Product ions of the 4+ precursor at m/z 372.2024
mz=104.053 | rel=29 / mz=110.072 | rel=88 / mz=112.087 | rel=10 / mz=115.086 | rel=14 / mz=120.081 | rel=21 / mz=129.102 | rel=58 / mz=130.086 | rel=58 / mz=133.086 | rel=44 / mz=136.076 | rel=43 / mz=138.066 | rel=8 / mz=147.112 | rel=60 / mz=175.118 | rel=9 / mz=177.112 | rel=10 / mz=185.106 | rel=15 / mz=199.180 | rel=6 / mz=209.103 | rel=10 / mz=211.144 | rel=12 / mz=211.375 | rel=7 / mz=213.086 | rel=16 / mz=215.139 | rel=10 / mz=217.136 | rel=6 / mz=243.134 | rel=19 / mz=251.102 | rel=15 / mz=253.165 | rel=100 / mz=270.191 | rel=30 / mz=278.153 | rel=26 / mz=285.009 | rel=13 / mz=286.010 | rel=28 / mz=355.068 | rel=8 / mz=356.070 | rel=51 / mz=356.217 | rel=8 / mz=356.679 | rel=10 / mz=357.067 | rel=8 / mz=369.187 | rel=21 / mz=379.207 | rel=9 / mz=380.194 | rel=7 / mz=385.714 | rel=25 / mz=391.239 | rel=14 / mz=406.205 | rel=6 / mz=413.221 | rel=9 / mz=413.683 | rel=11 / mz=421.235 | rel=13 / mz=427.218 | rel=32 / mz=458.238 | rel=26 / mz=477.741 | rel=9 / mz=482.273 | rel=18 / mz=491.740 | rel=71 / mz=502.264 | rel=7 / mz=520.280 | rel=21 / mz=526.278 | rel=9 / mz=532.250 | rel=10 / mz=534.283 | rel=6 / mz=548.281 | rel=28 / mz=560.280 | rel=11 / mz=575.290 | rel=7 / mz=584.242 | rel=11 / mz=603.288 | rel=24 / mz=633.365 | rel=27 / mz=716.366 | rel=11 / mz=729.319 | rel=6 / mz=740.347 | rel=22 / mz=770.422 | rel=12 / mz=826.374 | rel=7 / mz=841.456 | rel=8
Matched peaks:
y1 +K: 147.112
y2 +M: 278.153
y3 +L: 391.239
y4 +E: 520.280
y5 +I: 633.365
y6 +H: 770.422
y6^2+: 385.714
y7 +A: 841.456
y7^2+: 421.235
y9^2+ +DY: 560.280
y10^3+ +P: 406.205
y11^3+ +R: 458.238
b2 +IR: 270.191
b4 +PD: 482.273
b6 +YA: 716.366
b7^2+ +H: 427.218
b9^2+ +IE: 548.281
y1-18: 129.102
y1-17: 130.086
y4-18: 502.264
b2-17: 253.165
b3-18^2+: 175.118
int(AH): 209.103
int(PD): 213.086
int(IE-28): 215.139
int(IE): 243.134
int(IEL): 356.217
int(RPD): 369.187
int(HIE): 380.194
int(RPDY): 532.250
int(PDYAH): 584.242
imm(M): 104.053
imm(H): 110.072
imm(R-17): 112.087
imm(Y): 136.076
Peptide matches:
1. IRPDYAHIELMK [0.99]
PTMs: none | Monoisotopic mass: 1484.7810 Da | Intensity explained: 65% | Neutral mass: 1484.780 Da | Order taken from the database: none

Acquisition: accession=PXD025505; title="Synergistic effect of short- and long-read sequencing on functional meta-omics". Recorded for this sample: organism: human gut metagenome; material: feces; clinical group: healthy; extract: protein fraction from sequential DNA/RNA/protein extraction, in-gel tryptic digest. Proteolysis: trypsin. The mass spectrometer used for acquisition was Q Exactive HF.